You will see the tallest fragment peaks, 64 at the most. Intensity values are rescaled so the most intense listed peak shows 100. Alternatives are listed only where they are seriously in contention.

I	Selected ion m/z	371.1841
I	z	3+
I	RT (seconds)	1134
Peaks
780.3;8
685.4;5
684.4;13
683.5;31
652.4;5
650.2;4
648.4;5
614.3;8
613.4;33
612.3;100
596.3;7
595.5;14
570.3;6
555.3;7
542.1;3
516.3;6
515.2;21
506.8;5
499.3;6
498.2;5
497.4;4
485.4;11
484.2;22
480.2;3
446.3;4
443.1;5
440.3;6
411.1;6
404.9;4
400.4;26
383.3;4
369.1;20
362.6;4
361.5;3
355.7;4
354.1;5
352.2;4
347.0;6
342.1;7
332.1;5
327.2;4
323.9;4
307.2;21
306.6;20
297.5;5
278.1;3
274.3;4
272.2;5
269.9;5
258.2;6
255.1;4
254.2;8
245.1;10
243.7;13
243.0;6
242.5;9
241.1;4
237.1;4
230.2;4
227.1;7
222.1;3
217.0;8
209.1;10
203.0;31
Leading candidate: SDEPAPDRPK (prob. 0.99)
Precursor error: -0.1 ppm; Matched intensity: 46%; Backbone bonds with an ion: 6 of 9; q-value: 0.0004; Residues whose order the peaks leave open: S1-D2, R8-K10
Peak assignments: 203.0 b(2) | 306.6 y(5)++ | 332.1 b(3) | 400.4 y(3) | 515.2 y(4) | 516.3 y(4) 13C | 612.3 y(5) | 613.4 y(5) 13C | 683.5 y(6) | 684.4 y(6) 13C | 780.3 y(7)

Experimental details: organism=Arabidopsis thaliana. Experimental condition: genotype: DCS6 overexpression (YFP tag); treatment: immunoprecipitation bait DCS6 (YFP tag). Protease: trypsin. For these measurements the instrument was Orbitrap Fusion and fragmentation was done by HCD. Fragments were measured at unit resolution, so match them within 0.5 m/z.